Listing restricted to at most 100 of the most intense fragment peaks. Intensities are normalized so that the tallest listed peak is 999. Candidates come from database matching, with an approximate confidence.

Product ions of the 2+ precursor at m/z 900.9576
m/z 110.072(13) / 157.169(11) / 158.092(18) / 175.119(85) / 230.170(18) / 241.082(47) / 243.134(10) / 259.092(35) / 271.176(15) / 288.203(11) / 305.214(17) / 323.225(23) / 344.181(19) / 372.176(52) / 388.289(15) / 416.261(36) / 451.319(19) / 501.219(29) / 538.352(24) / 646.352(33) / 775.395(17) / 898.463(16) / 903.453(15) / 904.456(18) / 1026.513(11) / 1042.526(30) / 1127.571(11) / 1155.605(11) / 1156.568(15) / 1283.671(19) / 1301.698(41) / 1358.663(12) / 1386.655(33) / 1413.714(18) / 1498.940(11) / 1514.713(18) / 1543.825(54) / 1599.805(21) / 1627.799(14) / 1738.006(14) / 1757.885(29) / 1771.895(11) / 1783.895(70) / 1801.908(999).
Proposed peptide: [Acetyl]-SELEQLRQETEQLR 0.99
Chemical formula: C74H125N23O29
Mass error: -0.4 ppm
Intensity explained: 25%
Cleavages seen: 9 of 13
Protein: Guanine nucleotide-binding protein G(I)/G(S)/G(T) subunit beta-2 (GNB2, A0A9F2R9M0)
Location: 2-15
Precursor neutral mass: 1799.901 Da
Residues whose order the peaks leave open: S1-E2, Q5-R7, T10-E11
Ion assignments: 158.092 = y1-NH3, 175.119 = y1, 241.082 = b2-H2O, 259.092 = b2, 271.176 = y2-NH3, 288.203 = y2, 344.181 = a3, 372.176 = b3, 416.261 = y3, 501.219 = b4, 646.352 = y5, 775.395 = y6, 898.463 = b7, 903.453 = y7, 1026.513 = b8, 1042.526 = y8-NH3, 1155.605 = y9-NH3, 1283.671 = y10-NH3

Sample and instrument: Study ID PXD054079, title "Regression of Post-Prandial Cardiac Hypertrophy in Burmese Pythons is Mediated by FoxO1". The sample was sourced from Python bivittatus. Experimental condition: material: heart ventricle tissue; mixed: pooled feeding timepoints (TMT multiplex). The sample was digested using trypsin. Measurements were performed with Q Exactive HF-X as the instrument. Fragment peaks have been charge-reduced to 1+ wherever their charge could be determined.